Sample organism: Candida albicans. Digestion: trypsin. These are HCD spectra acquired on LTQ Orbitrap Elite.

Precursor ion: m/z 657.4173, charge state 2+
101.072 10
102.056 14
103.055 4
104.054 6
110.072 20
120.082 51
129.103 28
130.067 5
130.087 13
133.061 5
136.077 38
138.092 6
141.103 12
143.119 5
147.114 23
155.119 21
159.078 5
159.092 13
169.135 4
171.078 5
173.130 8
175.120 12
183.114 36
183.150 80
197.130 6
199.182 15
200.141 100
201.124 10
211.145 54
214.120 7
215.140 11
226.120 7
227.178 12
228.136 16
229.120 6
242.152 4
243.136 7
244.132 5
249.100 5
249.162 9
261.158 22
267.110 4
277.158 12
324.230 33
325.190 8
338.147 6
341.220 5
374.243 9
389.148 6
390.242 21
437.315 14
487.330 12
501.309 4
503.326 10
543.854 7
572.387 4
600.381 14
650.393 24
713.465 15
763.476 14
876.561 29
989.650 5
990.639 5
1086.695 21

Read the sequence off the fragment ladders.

For precursor m/z 657.4173 and charge 2+: neutral mass 1312.820 Da.

From a start of water plus a proton (19.018), the y ions read from the C-terminal end:
y1 147.114: +128.096 = K
y2 261.158: +114.044 = N
y3 374.243: +113.085 = L/I
y4 487.330: +113.087 = L/I
y5 650.393: +163.063 = Y
y6 763.476: +113.083 = L/I
y7 876.561: +113.085 = L/I
y8 989.650: +113.089 = L/I
y9 1086.695: +97.045 = P
Last y ion to MH+: 227.13 = maybe A + R, or L/I + N, or Q + V; order not shown

b ladder (N-terminus first), start = proton (1.007):
b2 228.136: +227.129 = maybe A + R, or L/I + N, or Q + V; order not shown
b3 325.190: +97.054 = P

Result: [227.129 Da]PLLLYLLNK, incomplete where a mass is shown. Mass does not tell L from I, so L stands for either.

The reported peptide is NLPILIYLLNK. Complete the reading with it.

227.129: NL, 227.127 by calculation
Peptide mass: 1312.812 Da (calculated).

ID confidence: 99%
Peak labels: 147.114 -> y1, 261.158 -> y2, 374.243 -> y3, 487.330 -> y4, 650.393 -> y5, 763.476 -> y6, 876.561 -> y7, 989.650 -> y8, 1086.695 -> y9, 543.854 -> y9 2+, 228.136 -> b2, 325.190 -> b3, 129.103 -> y1-H2O, 130.087 -> y1-NH3, 244.132 -> y2-NH3, 200.141 -> a2, 324.230 -> LPI internal, 341.220 -> LLN internal, 390.242 -> LIY internal, 437.315 -> LPIL internal, 503.326 -> ILIY internal, 600.381 -> PILIY internal, 713.465 -> PILIYL internal, 136.077 -> imm. Y